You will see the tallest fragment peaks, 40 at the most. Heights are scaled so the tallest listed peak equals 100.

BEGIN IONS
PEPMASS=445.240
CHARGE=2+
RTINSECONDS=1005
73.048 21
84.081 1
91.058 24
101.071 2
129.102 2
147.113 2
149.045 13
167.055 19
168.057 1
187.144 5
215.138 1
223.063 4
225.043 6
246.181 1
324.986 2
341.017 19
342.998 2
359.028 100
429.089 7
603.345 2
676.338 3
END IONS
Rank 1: ASQGSQALK (90%)
Modified residues: none
Theoretical neutral mass: 888.4665 Da
Intensity explained: 3%
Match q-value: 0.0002
Residues whose order the peaks leave open: A1-Q3, G4-L8
Ion assignments:
K-NH3 immonium 84.081
Q immonium 101.071
y1-H2O 129.102
y1 147.113
y6 603.345

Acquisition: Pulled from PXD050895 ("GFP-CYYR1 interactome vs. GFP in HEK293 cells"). The sample was prepared from Homo sapiens. Conditions of this sample: strain: HEK293; material: cell lysate; extract: GFP-Trap affinity pull-down. The digest was prepared with trypsin. Recorded with HCD fragmentation (instrument: Q Exactive HF-X).